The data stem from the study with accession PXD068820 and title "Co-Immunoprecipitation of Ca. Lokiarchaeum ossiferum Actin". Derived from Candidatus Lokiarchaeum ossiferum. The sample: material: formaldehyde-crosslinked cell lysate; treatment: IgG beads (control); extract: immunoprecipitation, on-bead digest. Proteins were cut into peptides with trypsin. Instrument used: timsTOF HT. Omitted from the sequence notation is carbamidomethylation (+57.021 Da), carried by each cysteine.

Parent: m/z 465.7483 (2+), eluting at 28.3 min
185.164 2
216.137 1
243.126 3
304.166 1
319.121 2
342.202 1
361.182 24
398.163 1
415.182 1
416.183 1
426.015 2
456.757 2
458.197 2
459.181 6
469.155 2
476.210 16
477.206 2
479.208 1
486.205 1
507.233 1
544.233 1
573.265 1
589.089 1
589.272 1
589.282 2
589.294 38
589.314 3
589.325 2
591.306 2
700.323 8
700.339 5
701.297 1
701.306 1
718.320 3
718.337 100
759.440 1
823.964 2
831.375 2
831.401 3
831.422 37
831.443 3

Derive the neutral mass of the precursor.
A neutral mass of 929.482 Da follows from (m/z − 1.00728) × 2.

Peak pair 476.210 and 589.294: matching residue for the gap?
They sit 113.084 apart, and that matches leucine or isoleucine (L/I) (residue mass 113.084).

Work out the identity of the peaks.
  361.18 y3
  476.21 y4
  589.29 y5
  718.34 y6
  831.42 y7
  342.20 b3
  458.20 y4-H2O
  459.18 y4-NH3
  700.32 y6-H2O
  701.31 y6-NH3
  185.16 a2
  415.18 int EIDG

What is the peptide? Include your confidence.
VLEIDGER 0.99

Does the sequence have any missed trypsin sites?
None.